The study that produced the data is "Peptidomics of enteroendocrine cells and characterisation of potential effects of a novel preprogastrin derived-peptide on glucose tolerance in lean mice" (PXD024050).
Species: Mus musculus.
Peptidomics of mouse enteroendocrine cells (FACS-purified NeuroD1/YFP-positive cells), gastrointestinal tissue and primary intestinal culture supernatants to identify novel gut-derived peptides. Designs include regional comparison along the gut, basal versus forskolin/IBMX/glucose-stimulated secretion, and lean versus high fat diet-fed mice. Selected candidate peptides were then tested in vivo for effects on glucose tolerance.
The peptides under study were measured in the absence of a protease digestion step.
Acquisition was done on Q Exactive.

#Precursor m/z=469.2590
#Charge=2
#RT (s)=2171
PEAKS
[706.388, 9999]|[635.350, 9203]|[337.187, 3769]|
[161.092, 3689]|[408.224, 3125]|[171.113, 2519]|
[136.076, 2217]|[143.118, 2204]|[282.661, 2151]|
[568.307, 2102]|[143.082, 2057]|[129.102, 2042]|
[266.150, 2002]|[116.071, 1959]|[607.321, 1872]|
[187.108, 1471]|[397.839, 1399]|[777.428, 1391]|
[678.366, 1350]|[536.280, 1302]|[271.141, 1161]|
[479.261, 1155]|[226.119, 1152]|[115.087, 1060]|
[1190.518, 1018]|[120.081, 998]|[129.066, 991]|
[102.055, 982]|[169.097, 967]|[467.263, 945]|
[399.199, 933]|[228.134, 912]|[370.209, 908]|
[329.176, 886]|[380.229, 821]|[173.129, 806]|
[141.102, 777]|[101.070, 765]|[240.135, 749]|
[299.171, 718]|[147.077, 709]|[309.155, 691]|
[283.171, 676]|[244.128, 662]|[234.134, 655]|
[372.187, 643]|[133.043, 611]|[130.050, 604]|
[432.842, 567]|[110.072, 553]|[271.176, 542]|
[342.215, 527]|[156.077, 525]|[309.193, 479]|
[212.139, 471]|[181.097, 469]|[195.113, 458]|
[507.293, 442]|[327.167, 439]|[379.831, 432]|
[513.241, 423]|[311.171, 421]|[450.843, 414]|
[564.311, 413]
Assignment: VAGAAPPAAAAA
ID confidence: 99%
PTMs: none
Elemental formula: C41H68N12O13
Mass error: +0.6 ppm
Backbone bonds with an ion: 9 of 11
Measured neutral mass: 936.503 Da
Order not fixed by the main ion series: V1-A2
Peak assignments: 161.092 -> y(2) +AA; 568.307 -> y(7); 171.113 -> b(2) +VA; 228.134 -> b(3) +G; 299.171 -> b(4) +A; 370.209 -> b(5) +A; 467.263 -> b(6) +P; 564.311 -> b(7) +P; 635.350 -> b(8) +A; 706.388 -> b(9) +A; 777.428 -> b(10) +A; 143.082 -> y(2)-H2O; 143.118 -> a(2); 271.176 -> a(4); 342.215 -> a(5); 240.135 -> internal-AAP; 266.150 -> internal-APP; 271.141 -> internal-AGAA; 311.171 -> internal-PAAA; 337.187 -> internal-AAPP; 408.224 -> internal-PPAAA; 479.261 -> internal-PPAAAA